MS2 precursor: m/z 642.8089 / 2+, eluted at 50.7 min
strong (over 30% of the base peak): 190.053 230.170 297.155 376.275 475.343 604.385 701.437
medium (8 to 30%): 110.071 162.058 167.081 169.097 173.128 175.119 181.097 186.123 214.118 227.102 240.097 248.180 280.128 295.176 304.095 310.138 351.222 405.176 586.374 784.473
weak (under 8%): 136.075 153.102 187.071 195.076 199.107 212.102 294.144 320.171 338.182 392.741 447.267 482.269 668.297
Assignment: [+42.0106]-M[+15.9949]NVT[+79.9663]PEVK[+229.1629] (prob. 99%)
Mods: acetylation on the N-terminus, oxidation on M1, phosphorylation on T4 and a TMT 6/10/11-plex tag on K8
Precursor error: -0.2 ppm
Share of listed intensity explained: 68%
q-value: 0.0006
From protein: G patch domain-containing protein 4 (GPATCH4, Q5T3I0)
Residues: 1-8
Organism: Homo sapiens
Peak annotations: 376.275 = y1 +K[+229.1629], 475.343 = y2 +V, 604.385 = y3 +E, 701.437 = y4 +P, 351.222 = y4²⁺, 190.053 = b1 +[+42.0106]-M[+15.9949], 304.095 = b2 +N, 586.374 = y3-H2O, 784.473 = y5-H3PO4, 392.741 = y5-H3PO4²⁺, 240.097 = b2-CH4SO, 162.058 = a1, 186.123 = NV-CO internal, 199.107 = PE-CO internal, 214.118 = NV internal, 227.102 = PE internal, 230.170 = tag ion

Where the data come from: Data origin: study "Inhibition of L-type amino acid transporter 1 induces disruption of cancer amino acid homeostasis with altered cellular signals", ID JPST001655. The sample comes from Homo sapiens. The protein sample was treated with trypsin for digestion. Instrument = Q Exactive.